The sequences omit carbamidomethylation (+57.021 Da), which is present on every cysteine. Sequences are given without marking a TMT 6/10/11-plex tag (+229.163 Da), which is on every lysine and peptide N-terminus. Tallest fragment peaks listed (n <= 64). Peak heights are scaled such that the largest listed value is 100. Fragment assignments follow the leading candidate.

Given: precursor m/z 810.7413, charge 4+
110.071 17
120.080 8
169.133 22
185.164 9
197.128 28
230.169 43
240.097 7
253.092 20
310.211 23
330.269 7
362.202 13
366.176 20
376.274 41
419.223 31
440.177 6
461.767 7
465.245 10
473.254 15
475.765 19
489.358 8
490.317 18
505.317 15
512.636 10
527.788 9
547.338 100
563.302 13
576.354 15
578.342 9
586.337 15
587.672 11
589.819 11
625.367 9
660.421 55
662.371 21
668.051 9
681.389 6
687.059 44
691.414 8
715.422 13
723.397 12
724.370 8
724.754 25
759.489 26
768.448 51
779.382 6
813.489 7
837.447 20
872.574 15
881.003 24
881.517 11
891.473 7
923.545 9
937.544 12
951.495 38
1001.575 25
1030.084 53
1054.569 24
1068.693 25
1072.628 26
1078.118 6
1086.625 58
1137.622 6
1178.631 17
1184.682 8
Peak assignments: 547.338: y3 | 1086.625: b15++ | 660.421: y4 | 1030.084: b14++ | 768.448: b9++ | 687.059: b14+++ | 230.169: intact tag | 376.274: y1 | 419.223: b5++ | 197.128: internal-PV | 759.489: y5 | 724.754: b15+++ | 1001.575: b13++ | 1068.693: y8 | 881.003: b11++ | 310.211: internal-IPV | 169.133: internal-PV-CO | 475.765: b6++ | 490.317: y2 | 110.071: Imm-H | 1178.631: b8 | 473.254: b2 | 586.337: b3 | 872.574: y6 | 362.202: b4++ | 723.397: b4 | 937.544: b12++ | 587.672: b11+++ | 589.819: b8++ | 512.636: b9+++ | 625.367: b12+++ | 668.051: b13+++ | 1184.682: b17++ | 1078.118: b15-NH3++
Top candidate: NELHNLLDKPQLQGIPVLVLGNK
Certainty: 99%
Modified residues: only the fixed ones
Formula: C139[13C]12H254N35[15N]3O39
Monoisotopic mass: 3238.9374 Da
Explained intensity: 71%
Measured neutral mass: 3238.936 Da

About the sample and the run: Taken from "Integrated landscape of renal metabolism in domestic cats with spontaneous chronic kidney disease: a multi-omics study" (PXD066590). The sample was sourced from Felis catus. Recorded for this sample: material: kidney cortex. Digestion protease: trypsin. Acquired on Orbitrap Fusion Lumos.